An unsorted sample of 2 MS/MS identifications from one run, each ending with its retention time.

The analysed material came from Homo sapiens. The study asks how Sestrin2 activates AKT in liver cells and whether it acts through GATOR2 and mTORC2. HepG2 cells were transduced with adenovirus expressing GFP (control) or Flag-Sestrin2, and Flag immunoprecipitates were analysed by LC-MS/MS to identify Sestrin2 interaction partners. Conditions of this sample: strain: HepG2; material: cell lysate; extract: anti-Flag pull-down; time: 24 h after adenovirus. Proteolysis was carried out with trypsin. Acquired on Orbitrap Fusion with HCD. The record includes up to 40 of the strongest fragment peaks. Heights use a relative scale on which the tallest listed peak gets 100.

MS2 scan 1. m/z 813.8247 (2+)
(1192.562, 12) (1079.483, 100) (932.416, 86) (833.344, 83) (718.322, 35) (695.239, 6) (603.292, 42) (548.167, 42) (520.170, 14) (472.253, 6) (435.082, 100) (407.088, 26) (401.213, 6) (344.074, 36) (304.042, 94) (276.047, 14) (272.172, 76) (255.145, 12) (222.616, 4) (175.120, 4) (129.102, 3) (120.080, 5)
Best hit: C[Pyro-carbamidomethyl]C[Carbamidomethyl]MLFVDDMAEPR
Posterior probability: 90%
Annotation: y(9) = 1079.483, b(3) = 435.082, b(2) = 304.042, y(8) = 932.416, y(7) = 833.344, y(2) = 272.172, y(5) = 603.292, b(4) = 548.167, y(6) = 718.322, a(3) = 407.088, a(4) = 520.170, a(2) = 276.047, y(2)-NH3 = 255.145, y(10) = 1192.562, y(3) = 401.213, b(5) = 695.239, y(4) = 472.253, imm. F = 120.080, y(1) = 175.120
Retention time: 130.9 min

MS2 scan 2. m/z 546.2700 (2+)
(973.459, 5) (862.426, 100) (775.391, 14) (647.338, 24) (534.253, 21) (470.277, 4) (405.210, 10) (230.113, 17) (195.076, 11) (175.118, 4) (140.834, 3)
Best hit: TQSQLETER
Posterior probability: 99%
Annotation: y(7) = 862.426, y(5) = 647.338, y(4) = 534.253, b(2) = 230.113, y(6) = 775.391, y(3) = 405.210, y(8)-NH3 = 973.459, y(1) = 175.118
Retention time: 29.2 min